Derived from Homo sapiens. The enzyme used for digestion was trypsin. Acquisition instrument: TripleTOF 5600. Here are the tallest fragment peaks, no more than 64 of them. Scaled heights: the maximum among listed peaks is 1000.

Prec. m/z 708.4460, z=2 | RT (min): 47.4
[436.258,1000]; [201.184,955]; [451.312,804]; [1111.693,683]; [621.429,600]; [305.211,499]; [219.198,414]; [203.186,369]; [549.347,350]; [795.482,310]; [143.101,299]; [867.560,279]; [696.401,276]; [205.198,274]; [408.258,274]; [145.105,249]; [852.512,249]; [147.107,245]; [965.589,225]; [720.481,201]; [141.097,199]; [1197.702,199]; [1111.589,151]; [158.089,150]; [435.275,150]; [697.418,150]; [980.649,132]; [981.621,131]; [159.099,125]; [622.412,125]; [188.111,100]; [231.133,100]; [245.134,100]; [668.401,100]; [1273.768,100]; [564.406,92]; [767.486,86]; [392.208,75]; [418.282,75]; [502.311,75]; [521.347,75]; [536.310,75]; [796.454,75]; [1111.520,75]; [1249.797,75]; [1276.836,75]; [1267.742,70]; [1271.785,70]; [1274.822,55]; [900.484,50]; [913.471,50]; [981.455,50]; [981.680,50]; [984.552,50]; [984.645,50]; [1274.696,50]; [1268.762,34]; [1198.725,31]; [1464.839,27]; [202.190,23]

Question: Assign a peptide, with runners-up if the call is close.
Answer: (itraq8)-MIFVGIK(itraq8) (prob. 99%)

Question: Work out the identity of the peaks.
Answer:
b(1): 436.258
y(1): 451.312
y(3): 621.429
b(2): 549.347
b(4): 795.482
y(5): 867.560
b(3): 696.401
a(1): 408.258
b(5): 852.512
b(6): 965.589
y(4): 720.481
y(6): 980.649
a(3): 668.401
y(2): 564.406
a(4): 767.486
a(2): 521.347

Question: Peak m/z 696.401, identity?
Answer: Ion: b(3). m/z: 696.401. Corresponds to the first 3 residues (MIF), charge 1+.

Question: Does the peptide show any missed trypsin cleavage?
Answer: None were missed.

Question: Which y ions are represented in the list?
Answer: y1, y2, y3, y4, y5 and y6.